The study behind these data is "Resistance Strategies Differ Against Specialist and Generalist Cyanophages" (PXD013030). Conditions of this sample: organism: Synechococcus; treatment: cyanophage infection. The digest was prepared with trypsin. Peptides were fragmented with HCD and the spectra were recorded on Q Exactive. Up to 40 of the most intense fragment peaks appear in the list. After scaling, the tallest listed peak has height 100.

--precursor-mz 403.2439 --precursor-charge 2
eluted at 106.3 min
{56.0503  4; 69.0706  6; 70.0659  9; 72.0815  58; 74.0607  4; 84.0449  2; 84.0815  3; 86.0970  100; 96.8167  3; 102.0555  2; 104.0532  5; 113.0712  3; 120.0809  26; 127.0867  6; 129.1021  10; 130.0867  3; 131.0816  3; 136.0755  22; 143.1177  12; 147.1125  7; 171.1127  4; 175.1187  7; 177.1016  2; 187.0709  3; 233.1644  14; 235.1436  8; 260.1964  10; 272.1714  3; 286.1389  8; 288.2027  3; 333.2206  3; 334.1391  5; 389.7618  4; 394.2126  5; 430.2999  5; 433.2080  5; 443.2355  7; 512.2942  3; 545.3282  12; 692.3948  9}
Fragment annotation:
147.1125: y1
260.1964: y2
430.2999: y4
545.3282: y5
692.3948: y6
129.1021: y1-H2O
130.0867: y1-NH3
233.1644: a2
143.1177: int. AV-CO
171.1127: int. AV
187.0709: int. DA
286.1389: int. DAV
334.1391: int. FDA
433.2080: int. FDAV
72.0815: imm V
84.0815: imm K-NH3
86.0970: imm L/I
120.0809: imm F
Hits:
1) IFDAVIK (confidence 90%)
Modified residues: none
Calculated mass: 804.4745 Da
Precursor error: -1.6 ppm
Explained intensity: 72%
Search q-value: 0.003